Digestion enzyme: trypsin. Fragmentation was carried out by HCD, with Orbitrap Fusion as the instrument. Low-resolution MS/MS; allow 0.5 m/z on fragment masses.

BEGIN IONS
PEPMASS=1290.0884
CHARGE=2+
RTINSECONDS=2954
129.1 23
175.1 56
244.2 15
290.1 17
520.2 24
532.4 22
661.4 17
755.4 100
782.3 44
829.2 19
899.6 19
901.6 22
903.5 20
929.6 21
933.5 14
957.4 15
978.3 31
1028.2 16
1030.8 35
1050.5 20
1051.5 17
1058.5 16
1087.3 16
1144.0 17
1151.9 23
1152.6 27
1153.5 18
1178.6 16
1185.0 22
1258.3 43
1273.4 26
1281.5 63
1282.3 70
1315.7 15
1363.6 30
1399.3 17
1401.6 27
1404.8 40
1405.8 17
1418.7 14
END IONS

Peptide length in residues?
It has 21 residues.

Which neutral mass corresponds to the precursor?
Neutral mass: 2578.162 Da; formula: (m/z − 1.00728) × 2.

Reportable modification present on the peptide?
No modification to report.

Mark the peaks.
175.1 -> y1 +R, 290.1 -> y2 +D, 532.4 -> y4 +EI, 661.4 -> y5 +E, 903.5 -> y7 +NK, 1050.5 -> y8 +F, 1178.6 -> y9 +Q, 1363.6 -> y11 +NA, 899.6 -> y15^2+, 957.4 -> y16^2+ +D, 1030.8 -> y17^2+ +F, 1151.9 -> y19^2+ +KD, 520.2 -> b4, 782.3 -> b6 +FD, 929.6 -> b7 +F, 1058.5 -> b8 +E, 1401.6 -> b12, 1281.5 -> parent-H2O^2+

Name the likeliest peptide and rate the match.
- FEKDFDFESANAQFNKEEIDR, probability 99%

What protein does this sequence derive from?
Protein LSM14 homolog A (Lsm14a, Q8K2F8), residues 291 to 311.